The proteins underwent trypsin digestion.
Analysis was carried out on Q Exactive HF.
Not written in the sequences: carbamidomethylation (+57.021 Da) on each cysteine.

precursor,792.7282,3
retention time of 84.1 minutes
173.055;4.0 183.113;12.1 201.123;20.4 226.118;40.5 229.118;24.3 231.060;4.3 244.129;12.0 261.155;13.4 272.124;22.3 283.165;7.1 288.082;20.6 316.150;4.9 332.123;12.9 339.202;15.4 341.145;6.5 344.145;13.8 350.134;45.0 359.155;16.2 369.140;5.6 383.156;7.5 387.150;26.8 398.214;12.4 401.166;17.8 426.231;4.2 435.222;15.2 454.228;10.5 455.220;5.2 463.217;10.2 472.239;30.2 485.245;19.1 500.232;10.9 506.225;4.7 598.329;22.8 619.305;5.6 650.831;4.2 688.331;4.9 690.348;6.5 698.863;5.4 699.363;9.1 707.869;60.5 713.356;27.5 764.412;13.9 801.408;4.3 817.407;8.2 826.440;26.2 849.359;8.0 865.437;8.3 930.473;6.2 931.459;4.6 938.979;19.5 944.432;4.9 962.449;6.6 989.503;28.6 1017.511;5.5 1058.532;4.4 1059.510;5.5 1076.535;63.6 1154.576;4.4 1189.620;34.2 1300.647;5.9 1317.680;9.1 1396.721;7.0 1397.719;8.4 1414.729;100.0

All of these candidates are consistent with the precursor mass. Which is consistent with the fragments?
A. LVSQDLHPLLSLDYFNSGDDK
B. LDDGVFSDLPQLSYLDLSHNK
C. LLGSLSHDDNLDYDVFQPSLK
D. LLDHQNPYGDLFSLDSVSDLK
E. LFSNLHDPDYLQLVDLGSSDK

Choose B, LDDGVFSDLPQLSYLDLSHNK.

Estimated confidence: confident
Fragment annotation:
- 173.055: DG internal
- 201.123: a2
- 226.118: PQ internal
- 229.118: b2
- 231.060: DD internal
- 244.129: y2-NH3
- 261.155: y2
- 272.124: DGV internal
- 288.082: DDG internal
- 316.150: a3
- 332.123: FSD-H2O internal
- 339.202: LPQ internal
- 344.145: b3
- 350.134: FSD internal
- 383.156: b4-H2O
- 387.150: DDGV internal
- 398.214: y3
- 401.166: b4
- 426.231: PQLS internal
- 454.228: DLPQ internal
- 463.217: FSDL internal
- 472.239: a5
- 485.245: y4
- 500.232: b5
- 598.329: y5
- 650.831: y11-NH3^2
- 698.863: y12-H2O^2
- 699.363: y12-H2O^2 13C
- 707.869: y12^2
- 713.356: y6
- 764.412: y13^2
- 826.440: y7
- 849.359: b8
- 865.437: y15^2
- 938.979: y16^2
- 944.432: b9-H2O
- 962.449: b9
- 989.503: y8
- 1076.535: y9
- 1189.620: y10
- 1300.647: b12
- 1317.680: y11
- 1396.721: y12-H2O
- 1397.719: y12-H2O 13C
- 1414.729: y12